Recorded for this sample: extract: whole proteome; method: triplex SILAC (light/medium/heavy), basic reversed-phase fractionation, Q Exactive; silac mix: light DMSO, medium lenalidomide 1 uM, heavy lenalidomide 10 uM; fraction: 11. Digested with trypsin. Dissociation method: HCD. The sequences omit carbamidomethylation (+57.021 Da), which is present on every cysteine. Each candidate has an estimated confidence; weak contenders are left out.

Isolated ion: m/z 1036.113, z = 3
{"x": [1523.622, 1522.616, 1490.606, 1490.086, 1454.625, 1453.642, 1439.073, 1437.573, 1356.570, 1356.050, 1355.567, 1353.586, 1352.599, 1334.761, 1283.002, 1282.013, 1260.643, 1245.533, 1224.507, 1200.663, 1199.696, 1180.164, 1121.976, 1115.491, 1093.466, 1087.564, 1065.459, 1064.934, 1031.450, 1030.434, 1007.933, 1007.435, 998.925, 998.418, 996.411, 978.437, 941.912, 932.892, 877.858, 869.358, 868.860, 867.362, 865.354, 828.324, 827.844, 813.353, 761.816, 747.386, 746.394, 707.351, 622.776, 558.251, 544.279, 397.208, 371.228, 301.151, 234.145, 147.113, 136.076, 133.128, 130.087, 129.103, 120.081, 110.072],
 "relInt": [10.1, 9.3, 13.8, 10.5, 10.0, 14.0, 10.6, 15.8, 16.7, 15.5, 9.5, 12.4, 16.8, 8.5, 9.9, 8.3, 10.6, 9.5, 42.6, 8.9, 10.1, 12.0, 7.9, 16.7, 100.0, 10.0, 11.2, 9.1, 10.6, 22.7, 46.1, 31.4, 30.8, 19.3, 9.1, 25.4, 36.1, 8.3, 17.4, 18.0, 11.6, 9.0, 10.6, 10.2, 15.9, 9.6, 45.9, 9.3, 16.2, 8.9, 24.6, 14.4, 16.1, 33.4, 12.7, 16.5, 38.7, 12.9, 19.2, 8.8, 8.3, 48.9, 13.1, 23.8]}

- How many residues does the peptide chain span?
  Its length is 24 residues.

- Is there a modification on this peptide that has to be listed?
  No.

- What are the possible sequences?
  KGDQCEFLHEYDMTKMPECYFYSK (0.99)

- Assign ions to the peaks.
  1093.466 y8 | 129.103 y1-H2O | 1007.933 b16²⁺ M+1 | 761.816 b12²⁺ | 1224.507 y9 | 234.145 y2 | 941.912 b15²⁺ | 397.208 y3 | 1007.435 b16²⁺ | 998.925 b16-NH3²⁺ | 978.437 b8 | 622.776 b10²⁺ | 110.072 imm. H | 1030.434 precursor-NH3³⁺ | 998.418 b16-H2O²⁺ | 136.076 imm. Y | 869.358 b14-NH3²⁺ | 877.858 b14²⁺ | 1352.599 y10 | 1115.491 b9 | 301.151 b3 | 544.279 y4 | 558.251 b9²⁺ | 1453.642 y11 | 120.081 imm. F | 147.113 y1 | 868.860 b14-H2O²⁺ | 865.354 b7 | 1523.622 b12 M+1 | 1355.567 b21²⁺ | 1522.616 b12 | 1064.934 y16²⁺ | 996.411 y7 | 867.362 y6 | 707.351 y5 | 932.892 b15-H2O²⁺ | 1282.013 b20²⁺ | 130.087 y1-NH3

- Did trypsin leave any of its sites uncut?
  Yes, 2; the enzyme did not cut after K1 and K15.

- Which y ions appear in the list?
  y1, y2, y3, y4, y5, y6, y7, y8, y9, y10, y11 and y16.

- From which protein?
  Cleavage and polyadenylation specificity factor subunit 4 (CPSF4, O95639), residues 78 to 101.

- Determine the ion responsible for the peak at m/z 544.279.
  The peak at m/z 544.279 belongs to y4, i.e. the last 4 residues (FYSK), charge 1+.